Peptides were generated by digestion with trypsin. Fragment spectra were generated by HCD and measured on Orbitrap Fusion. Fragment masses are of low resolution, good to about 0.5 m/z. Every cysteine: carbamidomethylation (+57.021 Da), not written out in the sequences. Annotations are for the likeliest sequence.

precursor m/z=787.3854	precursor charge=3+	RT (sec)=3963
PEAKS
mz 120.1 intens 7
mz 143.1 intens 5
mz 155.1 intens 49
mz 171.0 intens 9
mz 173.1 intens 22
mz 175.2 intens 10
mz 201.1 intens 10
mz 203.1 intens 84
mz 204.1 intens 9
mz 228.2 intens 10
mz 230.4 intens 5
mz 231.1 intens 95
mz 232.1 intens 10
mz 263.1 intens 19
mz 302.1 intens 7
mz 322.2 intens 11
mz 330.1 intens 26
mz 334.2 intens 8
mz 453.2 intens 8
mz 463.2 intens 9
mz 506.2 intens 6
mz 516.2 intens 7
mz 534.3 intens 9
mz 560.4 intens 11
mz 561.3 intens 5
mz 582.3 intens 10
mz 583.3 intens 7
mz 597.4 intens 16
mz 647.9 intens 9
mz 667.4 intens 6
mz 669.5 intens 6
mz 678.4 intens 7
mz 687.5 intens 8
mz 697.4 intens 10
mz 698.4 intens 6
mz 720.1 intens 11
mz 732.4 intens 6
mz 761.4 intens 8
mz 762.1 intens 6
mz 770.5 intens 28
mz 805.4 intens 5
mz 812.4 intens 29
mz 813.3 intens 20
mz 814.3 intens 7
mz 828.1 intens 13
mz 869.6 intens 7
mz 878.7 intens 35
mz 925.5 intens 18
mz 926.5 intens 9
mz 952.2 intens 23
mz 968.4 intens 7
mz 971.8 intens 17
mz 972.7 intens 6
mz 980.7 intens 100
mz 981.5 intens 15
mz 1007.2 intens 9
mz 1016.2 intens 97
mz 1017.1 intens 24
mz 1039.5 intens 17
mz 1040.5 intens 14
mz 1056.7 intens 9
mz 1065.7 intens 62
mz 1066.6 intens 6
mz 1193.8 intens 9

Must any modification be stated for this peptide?
No reportable modification.

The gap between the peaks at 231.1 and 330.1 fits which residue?
Observed difference: 99.0. Matching residue: valine (V). Residue mass: 99.1.

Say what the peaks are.
175.2,y1 +R
560.4,y5
805.4,y7 +NM
968.4,y8 +Y
1193.8,y10 +PK
597.4,y10 2+
647.9,y11 2+ +T
720.1,y13 2+ +SG
770.5,y14 2+ +T
828.1,y15 2+ +D
878.7,y16 2+ +T
952.2,y17 2+ +F
980.7,y18 2+ +G
1016.2,y19 2+ +A
1065.7,y20 2+ +V
231.1,b2 +VM
330.1,b3 +V
667.4,y12-H2O 2+
761.4,y14-H2O 2+
869.6,y16-H2O 2+
1007.2,y19-H2O 2+
1056.7,y20-H2O 2+
203.1,a2
302.1,a3
678.4,a7
120.1,F immonium
561.3,y5 isotope

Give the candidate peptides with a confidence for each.
- VMVAGFTDTSGTPKYNMGLSQR: almost certain